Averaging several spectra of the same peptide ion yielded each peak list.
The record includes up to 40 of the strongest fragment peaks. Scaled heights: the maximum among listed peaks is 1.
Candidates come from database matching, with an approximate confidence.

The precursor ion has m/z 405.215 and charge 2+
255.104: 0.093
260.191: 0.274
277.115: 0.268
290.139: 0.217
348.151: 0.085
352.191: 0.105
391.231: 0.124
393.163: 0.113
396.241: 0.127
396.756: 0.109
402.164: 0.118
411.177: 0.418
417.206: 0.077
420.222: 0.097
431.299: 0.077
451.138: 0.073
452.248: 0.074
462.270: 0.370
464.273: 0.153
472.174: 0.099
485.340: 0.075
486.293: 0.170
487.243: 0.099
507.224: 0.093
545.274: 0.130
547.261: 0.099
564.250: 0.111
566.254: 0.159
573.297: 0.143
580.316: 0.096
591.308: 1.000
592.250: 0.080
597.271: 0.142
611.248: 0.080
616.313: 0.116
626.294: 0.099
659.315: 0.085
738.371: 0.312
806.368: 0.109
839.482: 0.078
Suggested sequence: AFEAMLK (confident)
Molecular formula: C37H60N8O10S; Theoretical neutral mass: 808.4153 Da; Matched intensity: 36%; Cleavages seen: 5 of 6; Order taken from the database: L6-K7
Ion assignments:
* 591.308 = y5
* 462.270 = y4
* 738.371 = y6
* 260.191 = y2
* 573.297 = y5-H2O
* 391.231 = y3
* 348.151 = b3

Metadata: Sampled organism(s): Zea mays. Peptide fragmentation: CID.